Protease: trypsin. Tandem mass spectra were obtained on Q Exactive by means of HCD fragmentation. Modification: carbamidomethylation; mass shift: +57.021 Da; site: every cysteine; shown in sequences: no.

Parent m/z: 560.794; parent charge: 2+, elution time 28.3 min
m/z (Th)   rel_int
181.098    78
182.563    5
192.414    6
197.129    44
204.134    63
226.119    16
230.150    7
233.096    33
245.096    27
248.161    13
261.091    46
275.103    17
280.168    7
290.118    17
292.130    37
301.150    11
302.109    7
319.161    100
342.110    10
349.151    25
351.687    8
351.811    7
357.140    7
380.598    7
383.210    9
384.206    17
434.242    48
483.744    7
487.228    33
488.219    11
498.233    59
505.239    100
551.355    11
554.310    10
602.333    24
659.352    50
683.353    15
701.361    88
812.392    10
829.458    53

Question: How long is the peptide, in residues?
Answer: The peptide is 10 residues long.

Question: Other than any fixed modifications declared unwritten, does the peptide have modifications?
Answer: None to report.

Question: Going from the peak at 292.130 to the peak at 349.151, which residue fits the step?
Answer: Subtraction gives 57.021, which matches the residue mass of glycine (G) (57.021).

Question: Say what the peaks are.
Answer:
int. GPA: 226.119
y2-H2O: 230.150
y2: 248.161
b2-NH3: 275.103
b2: 292.130
b3: 349.151
y3: 434.242
y5: 602.333
y6: 659.352
y8: 829.458

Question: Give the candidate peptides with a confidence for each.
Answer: YQGIGPAWTK, very high, 99%

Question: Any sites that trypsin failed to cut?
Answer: It has none.